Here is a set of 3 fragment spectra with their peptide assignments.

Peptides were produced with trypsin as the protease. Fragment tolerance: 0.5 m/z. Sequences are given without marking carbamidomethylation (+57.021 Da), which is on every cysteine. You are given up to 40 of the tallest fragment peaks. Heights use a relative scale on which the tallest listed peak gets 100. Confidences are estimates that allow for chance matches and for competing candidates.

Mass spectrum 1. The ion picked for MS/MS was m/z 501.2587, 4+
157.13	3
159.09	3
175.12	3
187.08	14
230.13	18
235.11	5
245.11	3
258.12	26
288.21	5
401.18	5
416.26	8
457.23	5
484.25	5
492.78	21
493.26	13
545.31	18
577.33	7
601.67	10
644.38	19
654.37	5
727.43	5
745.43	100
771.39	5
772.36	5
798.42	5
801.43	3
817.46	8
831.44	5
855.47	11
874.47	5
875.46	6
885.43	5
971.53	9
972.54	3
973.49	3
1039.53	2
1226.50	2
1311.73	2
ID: TQLEEISGDGSLIFHVEK
Confidence: 90%
Next best: AEAERDVLFPGYTHLQR [5%]
Another sequence also explains some of the peaks.
Annotated peaks for the first candidate:
157.13	3	?
159.09	3	?
175.12	3	?
187.08	14	?
230.13	18	b2
235.11	5	?
245.11	3	?
258.12	26	y2-18
288.21	5	?
401.18	5	?
416.26	8	?
457.23	5	?
484.25	5	?
492.78	21	?
493.26	13	?
545.31	18	?
577.33	7	?
601.67	10	y11^2
644.38	19	?
654.37	5	?
727.43	5	?
745.43	100	b14^2
771.39	5	?
772.36	5	y6
798.42	5	?
801.43	3	b7
817.46	8	?
831.44	5	?
855.47	11	?
874.47	5	?
875.46	6	?
885.43	5	y7
971.53	9	?
972.54	3	?
973.49	3	b9
1039.53	2	?
1226.50	2	?
1311.73	2	?

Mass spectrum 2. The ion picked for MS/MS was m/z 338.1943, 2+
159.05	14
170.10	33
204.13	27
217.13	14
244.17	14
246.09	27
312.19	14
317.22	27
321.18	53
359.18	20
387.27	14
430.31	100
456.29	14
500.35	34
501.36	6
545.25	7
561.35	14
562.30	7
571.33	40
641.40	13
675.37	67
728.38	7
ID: ASSLAAR
Confidence: 90%
Next best: GTTVAAR [5%]
Another sequence also explains some of the peaks.
Annotated peaks for the first candidate:
159.05	14	b2
170.10	33	?
204.13	27	?
217.13	14	?
244.17	14	?
246.09	27	b3 or y2
312.19	14	?
317.22	27	y3
321.18	53	?
359.18	20	b4
387.27	14	?
430.31	100	y4
456.29	14	?
500.35	34	?
501.36	6	?
545.25	7	?
561.35	14	?
562.30	7	?
571.33	40	?
641.40	13	?
675.37	67	?
728.38	7	?

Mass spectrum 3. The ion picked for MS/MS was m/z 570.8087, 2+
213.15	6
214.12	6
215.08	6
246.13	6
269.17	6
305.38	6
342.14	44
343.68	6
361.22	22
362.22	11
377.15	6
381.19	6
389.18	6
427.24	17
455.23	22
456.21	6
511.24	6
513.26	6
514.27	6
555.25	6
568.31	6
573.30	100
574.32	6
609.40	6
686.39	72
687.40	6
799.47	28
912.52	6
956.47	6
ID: VLELLGM[Oxidation]GHR
Confidence: 85%
Next best: VLELLGMGH[Oxidation]R [5%]
The fragments leave the site open.
Annotated peaks for the first candidate:
213.15	6	b2
214.12	6	?
215.08	6	?
246.13	6	?
269.17	6	?
305.38	6	?
342.14	44	b3
343.68	6	y6^2
361.22	22	?
362.22	11	?
377.15	6	?
381.19	6	?
389.18	6	?
427.24	17	a4
455.23	22	b4
456.21	6	b4 M+1
511.24	6	?
513.26	6	?
514.27	6	?
555.25	6	y5-18
568.31	6	b5
573.30	100	y5
574.32	6	y5 M+1
609.40	6	?
686.39	72	y6
687.40	6	y6 M+1
799.47	28	y7
912.52	6	?
956.47	6	?